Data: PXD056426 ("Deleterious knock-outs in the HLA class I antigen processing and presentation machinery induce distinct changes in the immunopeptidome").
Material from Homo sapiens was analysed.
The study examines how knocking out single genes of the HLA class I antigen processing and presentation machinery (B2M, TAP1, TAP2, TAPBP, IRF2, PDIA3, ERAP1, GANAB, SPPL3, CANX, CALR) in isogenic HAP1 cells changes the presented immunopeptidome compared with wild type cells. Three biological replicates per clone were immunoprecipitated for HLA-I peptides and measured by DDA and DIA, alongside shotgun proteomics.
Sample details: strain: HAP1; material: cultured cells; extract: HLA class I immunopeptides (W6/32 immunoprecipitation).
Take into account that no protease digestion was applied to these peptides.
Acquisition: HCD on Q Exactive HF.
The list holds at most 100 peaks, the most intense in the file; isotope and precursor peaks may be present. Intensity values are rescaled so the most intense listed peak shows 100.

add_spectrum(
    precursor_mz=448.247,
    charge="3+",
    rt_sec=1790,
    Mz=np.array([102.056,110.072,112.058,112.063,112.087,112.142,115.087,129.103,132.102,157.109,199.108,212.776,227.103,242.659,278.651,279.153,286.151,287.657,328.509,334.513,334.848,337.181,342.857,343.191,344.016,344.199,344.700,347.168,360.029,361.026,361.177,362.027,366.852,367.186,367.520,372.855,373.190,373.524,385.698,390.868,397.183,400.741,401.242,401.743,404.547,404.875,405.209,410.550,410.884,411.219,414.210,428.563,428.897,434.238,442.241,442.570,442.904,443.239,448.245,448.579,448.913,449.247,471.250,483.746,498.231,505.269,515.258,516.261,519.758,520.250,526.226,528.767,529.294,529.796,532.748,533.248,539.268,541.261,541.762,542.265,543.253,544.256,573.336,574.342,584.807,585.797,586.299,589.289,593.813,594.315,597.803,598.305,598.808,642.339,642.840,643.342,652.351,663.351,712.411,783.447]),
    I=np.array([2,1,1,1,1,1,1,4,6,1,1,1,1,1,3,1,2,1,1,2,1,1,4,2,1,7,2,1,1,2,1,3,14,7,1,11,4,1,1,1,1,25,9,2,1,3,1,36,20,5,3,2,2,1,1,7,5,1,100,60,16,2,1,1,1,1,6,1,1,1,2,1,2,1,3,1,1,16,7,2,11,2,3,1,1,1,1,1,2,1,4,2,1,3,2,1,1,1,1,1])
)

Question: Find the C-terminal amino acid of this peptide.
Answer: Residue: leucine or isoleucine (L/I).

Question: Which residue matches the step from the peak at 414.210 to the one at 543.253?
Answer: The interval measures 129.043 and matches glutamate (E), residue mass 129.043.

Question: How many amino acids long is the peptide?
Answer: 11 residues long.

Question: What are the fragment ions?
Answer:
y1 +L: 132.102
y5: 573.336
y7^2 +AR: 400.741
y9^2 +QE: 529.294
y10^2 +E: 593.813
b2 +RE: 286.151
b3 +Q: 414.210
b4 +E: 543.253
b6^2 +AR: 385.698
y6-NH3: 712.411
y7-NH3: 783.447
y10-H2O^2: 584.807
b3-NH3: 397.183
b4-NH3: 526.226
b8-NH3^2: 483.746
b9-NH3^2: 541.261
b10-NH3^2: 597.803
a4: 515.258
precursor-H2O^3: 442.241
precursor-NH3^3: 442.570
precursor^3: 448.245
imm(E): 102.056
imm(R-NH3): 112.087
y7^2 isotope: 401.242
y7^2 2nd isotope: 401.743
precursor-NH3^3 isotope: 442.904
precursor-NH3^3 2nd isotope: 443.239
precursor^3 isotope: 448.579
precursor^3 2nd isotope: 448.913
precursor^3 3rd isotope: 449.247
a4 isotope: 516.261
y9^2 isotope: 529.796
b9-NH3^2 isotope: 541.762
b9-NH3^2 2nd isotope: 542.265
b4 isotope: 544.256
y5 isotope: 574.342
y10^2 isotope: 594.315
b10-NH3^2 isotope: 598.305
b10-NH3^2 2nd isotope: 598.808

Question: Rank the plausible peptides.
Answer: REQEARGRDLL
How sure: 99%

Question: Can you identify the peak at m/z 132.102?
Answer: You are looking at y1 at m/z 132.102, which corresponds to the last residue (L), charge 1+.

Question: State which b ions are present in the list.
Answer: b2, b3, b4 and b6.

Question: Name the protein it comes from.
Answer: Rho guanine nucleotide exchange factor 40 (ARHGEF40, Q8TER5), residues 1244 to 1254.